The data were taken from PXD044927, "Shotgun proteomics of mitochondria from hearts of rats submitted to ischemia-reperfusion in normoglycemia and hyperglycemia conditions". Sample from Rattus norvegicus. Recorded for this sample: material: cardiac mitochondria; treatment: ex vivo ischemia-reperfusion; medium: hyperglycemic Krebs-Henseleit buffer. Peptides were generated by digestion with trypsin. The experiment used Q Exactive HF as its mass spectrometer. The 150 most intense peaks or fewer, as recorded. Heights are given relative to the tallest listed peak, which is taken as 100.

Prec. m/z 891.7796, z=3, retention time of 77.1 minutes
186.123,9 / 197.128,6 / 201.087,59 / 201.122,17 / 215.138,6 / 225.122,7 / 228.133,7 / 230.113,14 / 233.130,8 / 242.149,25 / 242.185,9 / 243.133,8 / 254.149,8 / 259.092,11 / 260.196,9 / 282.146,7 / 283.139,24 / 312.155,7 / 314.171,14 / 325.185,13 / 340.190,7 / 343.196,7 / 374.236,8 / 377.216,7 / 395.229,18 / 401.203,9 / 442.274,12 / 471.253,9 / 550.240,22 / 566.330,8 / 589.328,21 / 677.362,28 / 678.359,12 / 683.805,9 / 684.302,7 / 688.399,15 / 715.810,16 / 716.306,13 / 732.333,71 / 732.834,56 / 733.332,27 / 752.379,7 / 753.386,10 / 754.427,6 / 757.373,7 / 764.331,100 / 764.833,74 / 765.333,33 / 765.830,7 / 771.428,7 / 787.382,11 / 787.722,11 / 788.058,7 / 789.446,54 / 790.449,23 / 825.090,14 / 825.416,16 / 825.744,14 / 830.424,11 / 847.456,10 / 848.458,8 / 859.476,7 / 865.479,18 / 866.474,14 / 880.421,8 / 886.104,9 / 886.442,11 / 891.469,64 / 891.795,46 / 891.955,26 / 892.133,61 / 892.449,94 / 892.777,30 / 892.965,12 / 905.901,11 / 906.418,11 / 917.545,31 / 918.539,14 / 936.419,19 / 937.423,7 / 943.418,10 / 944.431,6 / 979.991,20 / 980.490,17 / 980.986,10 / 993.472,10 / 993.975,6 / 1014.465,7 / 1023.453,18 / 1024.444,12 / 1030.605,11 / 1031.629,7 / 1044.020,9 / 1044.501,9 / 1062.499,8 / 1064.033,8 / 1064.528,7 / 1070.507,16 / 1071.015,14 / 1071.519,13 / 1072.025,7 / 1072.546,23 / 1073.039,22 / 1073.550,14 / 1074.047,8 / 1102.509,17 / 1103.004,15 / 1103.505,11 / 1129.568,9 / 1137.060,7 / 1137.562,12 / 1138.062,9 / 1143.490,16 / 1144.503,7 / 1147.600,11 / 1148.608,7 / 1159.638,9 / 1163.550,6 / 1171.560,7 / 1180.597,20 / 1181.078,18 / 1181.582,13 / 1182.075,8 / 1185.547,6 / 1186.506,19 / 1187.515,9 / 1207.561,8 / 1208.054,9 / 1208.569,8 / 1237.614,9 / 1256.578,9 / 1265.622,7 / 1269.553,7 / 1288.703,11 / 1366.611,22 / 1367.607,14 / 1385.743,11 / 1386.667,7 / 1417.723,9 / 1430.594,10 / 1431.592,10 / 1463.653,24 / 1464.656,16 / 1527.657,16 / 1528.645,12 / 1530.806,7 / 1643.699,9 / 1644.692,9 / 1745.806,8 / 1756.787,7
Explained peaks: 201.087 is b2, 789.446 is y7, 917.545 is y8, 1072.546 is y18++, 790.449 is y7 isotope, 1073.039 is y18++ isotope, 589.328 is y5, 979.991 is y16++, 1180.597 is y20++, 395.229 is y7++, 980.490 is y16++ isotope, 1143.490 is b10, 688.399 is y6, 314.171 is b3, 825.090 is y21+++, 1073.550 is y18++ 2nd isotope, 1137.562 is y19++ isotope, 1288.703 is y11, 886.442 is prec-NH3+++ isotope, 980.986 is y16++ 2nd isotope, 993.472 is b17++, 943.418 is b8, 886.104 is prec-NH3+++, 1256.578 is b11, 1643.699 is b14, 401.203 is b4, 260.196 is y2, 242.185 is y2-H2O, 1208.054 is b21++ isotope, 1644.692 is b14 isotope, 1044.020 is y17++, 1138.062 is y19++ 2nd isotope, 471.253 is y4-NH3, 1074.047 is y18++ 3rd isotope, 1064.033 is y18-NH3++, 1207.561 is b21++, 374.236 is y3, 1137.060 is y19++, 771.428 is y7-H2O, 1144.503 is b10 isotope, 1014.465 is b9, 1756.787 is b15, 1171.560 is y20-H2O++, 1064.528 is y18-NH3++ isotope, 993.975 is b17++ isotope
Best candidate: AELSEGKC(+125.05)AELEEELKTVTNNLK
Reliability: confident, 99%
Other contenders: nothing close
Modifications: N-ethylmaleimide on C8 | Precursor mass error: -1.7 ppm | Matched intensity: 27% | Bonds covered: 18 of 22 | From protein: Tropomyosin alpha-1 chain (Tpm1, P04692) | Protein's organism: Rattus norvegicus | Residues the ladder does not order: A1-E2, T19-N20, L22-K23
Probably co-isolated: LQTQPPSLPGQPPM(+15.99)YSGTIDC(+125.05)FR, 3+, precursor 892.09. Ions: 242.149 is b2, 343.196 is b3, 550.240 is y3, 865.479 is b8, 936.419 is y7, 1023.453 is y8, 1527.657 is y12